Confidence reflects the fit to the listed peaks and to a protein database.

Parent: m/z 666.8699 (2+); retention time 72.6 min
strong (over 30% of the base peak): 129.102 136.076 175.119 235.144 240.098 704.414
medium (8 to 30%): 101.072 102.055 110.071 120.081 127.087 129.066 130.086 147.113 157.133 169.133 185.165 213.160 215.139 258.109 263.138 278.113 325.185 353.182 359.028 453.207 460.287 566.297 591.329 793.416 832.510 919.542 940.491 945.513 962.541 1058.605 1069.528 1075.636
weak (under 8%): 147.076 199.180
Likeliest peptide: EQLSK(carb)LMATLR (confidence 0.45)
Precursor neutral mass: 1331.725 Da
Identified fragments:
101.072: immonium Q
102.055: a1
175.119: y1
240.098: b2-18
258.109: b2
353.182: b3-18
460.287: y4
591.329: y5
704.414: y6
945.513: y8-17
962.541: y8
1058.605: y9-17
1075.636: y9

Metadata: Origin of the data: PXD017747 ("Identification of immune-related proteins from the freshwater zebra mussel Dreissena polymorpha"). Origin (species): Dreissena polymorpha. Digested with trypsin. What were the spectra measured on? Q Exactive HF.